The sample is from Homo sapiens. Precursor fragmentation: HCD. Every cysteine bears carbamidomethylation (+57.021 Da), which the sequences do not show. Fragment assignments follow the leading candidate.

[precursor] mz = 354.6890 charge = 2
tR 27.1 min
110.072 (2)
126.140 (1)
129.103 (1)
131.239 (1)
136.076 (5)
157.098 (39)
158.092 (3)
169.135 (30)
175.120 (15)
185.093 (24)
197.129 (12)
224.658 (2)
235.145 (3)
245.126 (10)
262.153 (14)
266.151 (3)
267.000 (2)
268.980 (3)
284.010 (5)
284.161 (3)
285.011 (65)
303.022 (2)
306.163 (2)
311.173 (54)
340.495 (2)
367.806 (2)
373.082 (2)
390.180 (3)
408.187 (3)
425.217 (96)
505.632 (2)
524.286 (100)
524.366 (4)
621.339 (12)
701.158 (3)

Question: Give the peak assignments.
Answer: imm. Y = 136.076, a2 = 157.098, y1-NH3 = 158.092, PV-CO internal = 169.135, y1 = 175.120, b2 = 185.093, PV internal = 197.129, y2-NH3 = 245.126, y2 = 262.153, b3-H2O = 266.151, b3 = 284.161, y5^2+ = 311.173, y3-NH3 = 408.187, y3 = 425.217, y4 = 524.286, y5 = 621.339

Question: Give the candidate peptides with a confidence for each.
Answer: SPVYSR (99%)

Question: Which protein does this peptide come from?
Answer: Inhibitor of Bruton tyrosine kinase (IBTK, Q9P2D0), residues 1069 to 1074; the same sequence is also encoded elsewhere (other genes: 1).